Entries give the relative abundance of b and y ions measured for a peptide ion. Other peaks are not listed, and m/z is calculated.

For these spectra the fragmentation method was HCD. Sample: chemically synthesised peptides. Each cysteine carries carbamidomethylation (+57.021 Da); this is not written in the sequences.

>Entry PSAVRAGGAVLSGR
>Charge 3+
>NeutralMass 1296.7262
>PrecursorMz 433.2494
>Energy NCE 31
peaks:
[175.119,2] y1;
[185.092,3] b2;
[216.632,1] y4++;
[232.140,1] y2;
[319.172,5] y3;
[384.212,2] b9++;
[432.257,7] y4;
[433.746,1] b10++;
[472.275,1] y10++;
[521.809,4] y11++;
[531.325,1] y5;
[557.328,24] y12++;
[600.844,100] y13++;
[602.362,1] y6;
[659.383,1] y7;
[696.379,1] b8;
[716.405,2] y8;
[767.416,4] b9;
[787.442,4] y9;
[866.484,2] b10

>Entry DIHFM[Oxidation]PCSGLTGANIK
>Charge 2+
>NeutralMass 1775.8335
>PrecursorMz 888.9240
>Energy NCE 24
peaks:
[147.113,8] y1;
[260.197,7] y2;
[366.177,60] b3;
[374.240,8] y3;
[445.277,3] y4;
[502.298,12] y5;
[513.246,35] b4;
[603.346,9] y6;
[638.278,3] b11++;
[660.281,75] b5;
[702.308,6] b13++;
[706.339,3] y13++;
[759.329,7] b14++;
[773.452,6] y8;
[774.869,81] y14++;
[815.871,11] b15++;
[831.411,37] y15++;
[917.364,2] b7;
[1020.514,2] y10;
[1117.567,100] y11;
[1174.502,10] b10;
[1264.602,30] y12;
[1275.550,7] b11;
[1332.571,3] b12;
[1403.608,9] b13;
[1411.671,26] y13;
[1517.651,6] b14

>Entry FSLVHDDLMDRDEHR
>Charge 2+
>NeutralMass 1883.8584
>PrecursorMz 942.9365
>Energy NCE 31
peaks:
[175.119,89] y1;
[235.108,6] b2;
[312.178,100] y2;
[348.192,17] b3;
[441.220,67] y3;
[536.254,23] y8++;
[556.247,16] y4;
[584.319,18] b5;
[593.767,50] y9++;
[699.346,36] b6;
[712.349,52] y5;
[719.810,36] y11++;
[769.344,15] y12++;
[814.373,42] b7;
[825.886,10] y13++;
[855.881,9] b14++;
[869.402,9] y14++;
[927.457,14] b8;
[1071.500,34] y8;
[1173.525,30] b10;
[1186.527,29] y9;
[1444.653,46] b12;
[1573.695,29] b13;
[1710.754,19] b14

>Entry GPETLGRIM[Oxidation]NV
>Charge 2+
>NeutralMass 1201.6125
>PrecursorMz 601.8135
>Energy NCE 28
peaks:
[118.086,2] y1;
[155.081,33] b2;
[232.129,13] y2;
[284.124,30] b3;
[379.165,10] y3;
[385.172,17] b4;
[486.253,5] b9++;
[492.249,4] y4;
[498.256,9] b5;
[543.274,10] b10++;
[573.303,10] y10++;
[648.350,6] y5;
[705.371,100] y6;
[711.378,11] b7;
[818.455,49] y7;
[824.462,13] b8;
[919.503,58] y8;
[971.498,20] b9;
[1048.546,25] y9;
[1085.541,2] b10

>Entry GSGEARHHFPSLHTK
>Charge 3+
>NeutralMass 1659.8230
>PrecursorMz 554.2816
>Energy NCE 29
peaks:
[145.061,6] b2;
[147.113,16] y1;
[248.160,16] y2;
[331.125,3] b4;
[341.698,14] y6++;
[348.165,2] b7++;
[385.219,6] y3;
[415.232,5] y7++;
[416.694,65] b8++;
[483.761,13] y8++;
[490.228,78] b9++;
[558.263,5] b6;
[585.336,5] y5;
[638.813,6] b12++;
[665.860,8] y11++;
[682.388,100] y6;
[695.322,33] b7;
[707.342,12] b13++;
[757.866,5] b14++;
[758.892,22] y13++;
[829.457,16] y7;
[832.381,17] b8;
[979.449,12] b9

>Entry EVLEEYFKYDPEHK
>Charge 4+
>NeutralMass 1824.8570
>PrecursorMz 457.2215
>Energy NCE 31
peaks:
[142.589,2] y2++;
[147.113,62] y1;
[207.111,3] y3++;
[229.118,12] b2;
[255.637,61] y4++;
[284.172,40] y2;
[394.682,3] y6++;
[409.533,4] y9+++;
[413.214,5] y3;
[458.730,26] y7++;
[510.267,100] y4;
[532.264,34] y8++;
[533.256,9] y12+++;
[613.796,36] y9++;
[625.294,16] y5;
[678.317,37] y10++;
[742.838,30] y11++;
[788.357,32] y6;
[799.380,3] y12++;
[916.452,14] y7;
[1063.521,4] y8

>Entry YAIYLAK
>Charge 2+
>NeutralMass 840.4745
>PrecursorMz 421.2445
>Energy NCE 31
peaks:
[147.113,82] y1;
[218.150,55] y2;
[235.108,79] b2;
[331.234,47] y3;
[348.192,49] b3;
[494.297,63] y4;
[607.381,100] y5;
[678.419,90] y6